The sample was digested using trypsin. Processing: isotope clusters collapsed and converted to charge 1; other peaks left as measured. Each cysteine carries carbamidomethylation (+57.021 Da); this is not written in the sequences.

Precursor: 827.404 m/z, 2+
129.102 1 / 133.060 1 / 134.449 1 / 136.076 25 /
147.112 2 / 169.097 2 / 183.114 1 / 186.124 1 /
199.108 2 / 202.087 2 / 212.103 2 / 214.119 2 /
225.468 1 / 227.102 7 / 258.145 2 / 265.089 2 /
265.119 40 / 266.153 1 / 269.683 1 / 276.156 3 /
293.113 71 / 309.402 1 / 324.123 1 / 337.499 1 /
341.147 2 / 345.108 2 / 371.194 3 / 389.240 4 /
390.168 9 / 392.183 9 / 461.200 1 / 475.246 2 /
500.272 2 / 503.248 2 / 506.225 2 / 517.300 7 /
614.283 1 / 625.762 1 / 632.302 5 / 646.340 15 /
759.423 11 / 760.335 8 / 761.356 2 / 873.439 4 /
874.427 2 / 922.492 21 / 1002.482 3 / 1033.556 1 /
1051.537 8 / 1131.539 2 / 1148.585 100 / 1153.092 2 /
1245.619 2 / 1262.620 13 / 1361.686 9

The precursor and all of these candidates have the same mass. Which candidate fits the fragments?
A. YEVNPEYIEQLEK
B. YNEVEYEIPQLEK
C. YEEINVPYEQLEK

Answer A: YEVNPEYIEQLEK.

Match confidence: 99%
Assigned peaks: 129.102 [y1-H2O], 136.076 [immonium Y], 147.112 [y1], 186.124 [internal VN-CO], 199.108 [internal PE-CO], 212.103 [internal NP], 214.119 [internal VN], 227.102 [internal PE], 258.145 [y2-H2O], 265.119 [a2], 276.156 [y2], 293.113 [b2], 341.147 [internal NPE], 371.194 [internal IEQ], 389.240 [y3], 390.168 [internal PEY], 392.183 [b3], 500.272 [y4-NH3], 503.248 [internal PEYI], 506.225 [b4], 517.300 [y4], 646.340 [y5], 759.423 [y6], 922.492 [y7], 1051.537 [y8], 1148.585 [y9], 1245.619 [y10-NH3], 1262.620 [y10], 1361.686 [y11]